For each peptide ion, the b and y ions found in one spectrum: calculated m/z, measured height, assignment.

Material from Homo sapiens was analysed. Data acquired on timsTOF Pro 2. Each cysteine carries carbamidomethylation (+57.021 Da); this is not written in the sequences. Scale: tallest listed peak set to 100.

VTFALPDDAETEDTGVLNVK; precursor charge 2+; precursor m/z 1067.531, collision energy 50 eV
201.123 : 48 (b2+),
419.229 : 100 (b4+),
473.308 : 81 (y4+),
532.313 : 90 (b5+),
629.398 : 72 (y6+),
730.446 : 43 (y7+),
845.473 : 42 (y8+),
859.420 : 63 (b8+),
930.457 : 48 (b9+),
974.515 : 88 (y9+),
1075.563 : 27 (y10+),
1404.617 : 48 (b13+),
1602.749 : 15 (y15+)

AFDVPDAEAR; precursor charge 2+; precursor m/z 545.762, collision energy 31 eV
334.140 : 50 (b3+),
561.263 : 20 (y5+),
658.315 : 100 (y6+),
757.384 : 9 (y7+),
872.411 : 8 (y8+),
1019.479 : 19 (y9+)

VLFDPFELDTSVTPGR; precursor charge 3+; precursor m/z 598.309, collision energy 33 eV
308.674 : 81 (y6++),
329.193 : 86 (y3+),
360.228 : 55 (b3+),
430.241 : 54 (y4+),
529.309 : 100 (y5+),
616.341 : 91 (y6+),
659.836 : 74 (y12++),
717.389 : 43 (y7+),
719.376 : 5 (b6+),
832.416 : 55 (y8+),
848.419 : 34 (b7+),
945.500 : 65 (y9+),
1074.543 : 53 (y10+),
1221.611 : 69 (y11+)

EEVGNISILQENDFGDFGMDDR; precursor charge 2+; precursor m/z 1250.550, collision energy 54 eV
259.092 : 100 (b2+),
405.173 : 46 (y3+),
529.225 : 83 (b5+),
593.235 : 29 (y5+),
642.309 : 51 (b6+),
729.341 : 42 (b7+),
740.303 : 38 (y6+),
842.425 : 30 (b8+),
912.352 : 60 (y8+),
955.509 : 97 (b9+),
1059.420 : 25 (y9+),
1083.568 : 45 (b10+),
1212.611 : 47 (b11+),
1417.532 : 33 (y12+)

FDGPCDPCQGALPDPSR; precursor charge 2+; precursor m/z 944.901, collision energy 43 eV
359.204 : 74 (y3+),
571.283 : 64 (y5+),
577.208 : 50 (b5+),
684.367 : 88 (y6+),
692.234 : 37 (b6+),
812.426 : 49 (y8+),
940.485 : 36 (y9+),
1077.376 : 27 (b9+),
1100.515 : 39 (y10+),
1197.568 : 40 (y11+),
1205.435 : 23 (b11+),
1318.519 : 100 (b12+)

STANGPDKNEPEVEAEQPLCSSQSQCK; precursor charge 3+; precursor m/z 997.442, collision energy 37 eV
307.143 : 24 (y2+),
369.166 : 3 (y6++),
443.207 : 78 (b9++),
522.234 : 28 (y4+),
556.254 : 31 (b11++),
597.766 : 43 (y10++),
620.776 : 61 (b12++),
650.293 : 36 (y5+),
661.795 : 53 (y11++),
726.316 : 55 (y12++),
734.831 : 42 (b14++),
737.325 : 66 (y6+),
761.835 : 43 (y13++),
770.350 : 3 (b15++),
824.357 : 35 (y7+),
826.356 : 96 (y14++),
834.871 : 100 (b16++),
885.406 : 14 (b9+),
898.900 : 23 (b17++),
984.387 : 25 (y8+),
988.938 : 38 (y17++),
1003.969 : 62 (b19++),
1014.449 : 24 (b10+),
1127.500 : 23 (b21++),
1194.524 : 42 (y10+),
1235.045 : 28 (b23++),
1240.544 : 9 (b12+),
1322.583 : 41 (y11+),
1339.612 : 37 (b13+),
1422.606 : 41 (b26++)

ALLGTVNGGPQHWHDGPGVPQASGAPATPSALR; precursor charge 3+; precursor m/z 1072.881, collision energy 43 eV
298.213 : 81 (b3+),
456.282 : 97 (b5+),
555.350 : 55 (b6+),
644.373 : 51 (y6+),
788.926 : 86 (y17++),
812.462 : 59 (y8+),
947.471 : 71 (b19++),
1060.027 : 74 (b21++),
1105.048 : 68 (y22++),
1323.702 : 36 (y14+),
1331.647 : 100 (y27++)

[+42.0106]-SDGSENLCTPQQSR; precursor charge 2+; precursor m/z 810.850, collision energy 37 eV
518.268 : 54 (y4+),
615.321 : 100 (y5+),
716.369 : 97 (y6+),
745.300 : 29 (b7+),
876.399 : 94 (y7+),
989.483 : 58 (y8+),
1103.526 : 97 (y9+),
1232.569 : 42 (y10+),
1319.601 : 60 (y11+)

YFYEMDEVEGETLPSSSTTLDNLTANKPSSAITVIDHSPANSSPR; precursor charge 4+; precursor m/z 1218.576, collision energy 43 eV
476.733 : 69 (y9++),
603.245 : 65 (b4+),
728.369 : 72 (y7+),
734.285 : 60 (b5+),
849.312 : 100 (b6+),
918.466 : 90 (y18++),
978.355 : 84 (b7+),
1077.423 : 75 (b8+),
1206.466 : 84 (b9+),
1392.530 : 7 (b11+),
1493.578 : 32 (b12+),
1606.662 : 47 (b13+)

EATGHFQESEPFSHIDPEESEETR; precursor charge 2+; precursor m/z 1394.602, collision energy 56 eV
643.283 : 73 (b6+),
750.326 : 92 (y6+),
771.342 : 100 (b7+),
976.422 : 83 (y8+),
1116.459 : 77 (b10+)

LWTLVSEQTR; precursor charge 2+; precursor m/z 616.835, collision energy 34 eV
276.167 : 7 (y2+),
300.171 : 7 (b2+),
401.218 : 20 (b3+),
404.225 : 14 (y3+),
514.302 : 8 (b4+),
533.268 : 17 (y4+),
613.371 : 6 (b5+),
620.300 : 74 (y5+),
719.368 : 76 (y6+),
829.445 : 9 (b7+),
832.452 : 74 (y7+),
933.500 : 100 (y8+),
1119.579 : 6 (y9+)

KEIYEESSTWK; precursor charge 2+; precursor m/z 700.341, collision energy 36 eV
333.192 : 89 (y2+),
434.240 : 44 (y3+),
534.292 : 94 (b4+),
608.304 : 72 (y5+),
663.335 : 74 (b5+),
737.346 : 100 (y6+),
792.377 : 80 (b6+),
866.389 : 56 (y7+),
1029.452 : 45 (y8+),
1067.489 : 69 (b9+),
1142.536 : 18 (y9+),
1271.579 : 34 (y10+)